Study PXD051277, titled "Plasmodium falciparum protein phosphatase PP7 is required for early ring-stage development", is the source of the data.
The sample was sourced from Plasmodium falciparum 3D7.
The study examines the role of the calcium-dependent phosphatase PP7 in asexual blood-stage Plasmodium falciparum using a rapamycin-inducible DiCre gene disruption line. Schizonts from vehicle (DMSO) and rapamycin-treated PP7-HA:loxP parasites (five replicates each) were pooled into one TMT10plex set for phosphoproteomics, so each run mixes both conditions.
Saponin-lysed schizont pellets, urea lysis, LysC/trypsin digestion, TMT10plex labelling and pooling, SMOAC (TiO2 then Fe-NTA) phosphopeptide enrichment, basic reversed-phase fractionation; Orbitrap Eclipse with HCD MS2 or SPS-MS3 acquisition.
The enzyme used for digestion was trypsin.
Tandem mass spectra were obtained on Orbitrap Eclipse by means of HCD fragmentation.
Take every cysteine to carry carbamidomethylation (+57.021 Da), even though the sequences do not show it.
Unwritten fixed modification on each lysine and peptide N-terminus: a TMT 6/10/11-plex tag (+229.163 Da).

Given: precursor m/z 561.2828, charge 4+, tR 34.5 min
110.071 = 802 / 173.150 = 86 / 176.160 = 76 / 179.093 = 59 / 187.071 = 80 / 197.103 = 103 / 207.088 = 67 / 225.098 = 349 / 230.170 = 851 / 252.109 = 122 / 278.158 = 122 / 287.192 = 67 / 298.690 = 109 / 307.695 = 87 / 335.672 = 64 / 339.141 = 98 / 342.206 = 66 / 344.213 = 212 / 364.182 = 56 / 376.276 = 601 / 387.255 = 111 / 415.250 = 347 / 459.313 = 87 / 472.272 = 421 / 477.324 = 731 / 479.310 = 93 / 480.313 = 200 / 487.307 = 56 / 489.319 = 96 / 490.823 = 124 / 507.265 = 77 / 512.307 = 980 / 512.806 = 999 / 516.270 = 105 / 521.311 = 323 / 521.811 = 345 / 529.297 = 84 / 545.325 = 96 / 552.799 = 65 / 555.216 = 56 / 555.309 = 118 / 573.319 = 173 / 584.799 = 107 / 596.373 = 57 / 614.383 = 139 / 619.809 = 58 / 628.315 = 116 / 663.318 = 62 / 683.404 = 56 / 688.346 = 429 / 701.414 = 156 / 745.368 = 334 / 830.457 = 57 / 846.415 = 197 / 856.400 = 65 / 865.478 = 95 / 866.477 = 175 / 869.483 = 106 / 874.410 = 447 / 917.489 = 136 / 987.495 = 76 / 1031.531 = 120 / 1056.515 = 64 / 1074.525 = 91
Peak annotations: imm H = 110.07; internal-GE = 187.07; internal-SH-CO = 197.10; internal-SH-H2O = 207.09; internal-SH = 225.10; tag ion = 230.17; internal-HN = 252.11; b1 = 287.19; y3-H2O^2 = 298.69; y3^2 = 307.70; internal-SHN = 339.14; y4-H2O^2 = 342.21; b2 = 344.21; y1 = 376.28; a3 = 387.26; b3 = 415.25; y2-H2O = 459.31; b4 = 472.27; y2 = 477.32; y7-H2O^2 = 507.27; y7^2 = 516.27; a5 = 545.33; b5-H2O = 555.31; b5 = 573.32; y8^2 = 584.80; y3-H2O = 596.37; y3 = 614.38; y9^2 = 628.32; b12^2 = 663.32; y4-H2O = 683.40; b6 = 688.35; y4 = 701.41; b7 = 745.37; y5 = 830.46; a8 = 846.42; b8-H2O = 856.40; b8 = 874.41; y6 = 917.49; b9 = 987.50; y7 = 1031.53; b10-H2O = 1056.52; b10 = 1074.53
Putative IDs:
1. GGAGTDGELSHNSESHTK, 99%
Theoretical neutral mass: 2241.1027 Da; Precursor error: -0.3 ppm; Intensity explained: 67%; Cleavages seen: 17 of 17; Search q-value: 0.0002; Protein: S-antigen protein (PF10_0343, Q03400); Protein's organism: Plasmodium falciparum